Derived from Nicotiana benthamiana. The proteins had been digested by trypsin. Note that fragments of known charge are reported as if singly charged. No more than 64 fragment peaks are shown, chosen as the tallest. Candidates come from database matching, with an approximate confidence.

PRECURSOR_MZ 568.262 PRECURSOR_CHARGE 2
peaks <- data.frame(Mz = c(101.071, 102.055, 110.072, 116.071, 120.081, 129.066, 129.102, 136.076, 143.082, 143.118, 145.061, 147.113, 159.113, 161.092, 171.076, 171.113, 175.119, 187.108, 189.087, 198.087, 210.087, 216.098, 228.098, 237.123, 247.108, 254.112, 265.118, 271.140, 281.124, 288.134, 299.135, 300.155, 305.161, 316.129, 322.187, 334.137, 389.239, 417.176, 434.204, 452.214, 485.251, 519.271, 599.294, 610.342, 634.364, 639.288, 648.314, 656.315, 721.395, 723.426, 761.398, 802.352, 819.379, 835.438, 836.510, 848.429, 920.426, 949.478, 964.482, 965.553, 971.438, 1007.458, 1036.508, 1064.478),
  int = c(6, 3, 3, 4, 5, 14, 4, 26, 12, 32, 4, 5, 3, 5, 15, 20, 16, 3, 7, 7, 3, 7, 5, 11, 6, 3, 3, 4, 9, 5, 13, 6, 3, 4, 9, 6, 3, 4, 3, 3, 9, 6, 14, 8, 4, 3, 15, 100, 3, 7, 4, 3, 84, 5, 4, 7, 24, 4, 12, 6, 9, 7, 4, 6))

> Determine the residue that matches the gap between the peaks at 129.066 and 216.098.
The gap amounts to 87.032; the matching residue is serine (S) at residue mass 87.032.

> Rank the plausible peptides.
1. AGSTYGNYFR - 99%

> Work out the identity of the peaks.
a(2) = 101.071; imm(F) = 120.081; b(2) = 129.066; imm(Y) = 136.076; int GS = 145.061; int ST-CO = 161.092; int ST-H2O = 171.076; y(1) = 175.119; int ST = 189.087; b(3)-H2O = 198.087; b(3) = 216.098; int TY-CO = 237.123; int TY-H2O = 247.108; int TY = 265.118; b(4)-H2O = 299.135; y(2)-NH3 = 305.161; y(2) = 322.187; y(3) = 485.251; y(4) = 599.294; y(5)-NH3 = 639.288; y(5) = 656.315; y(6)-NH3 = 802.352; y(6) = 819.379; y(7) = 920.426; y(8) = 1007.458; y(9) = 1064.478

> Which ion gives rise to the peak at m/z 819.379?
That peak, m/z 819.379, is y(6): the last 6 residues (YGNYFR), charge 1+.

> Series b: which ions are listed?
b2 and b3.

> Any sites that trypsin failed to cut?
None present.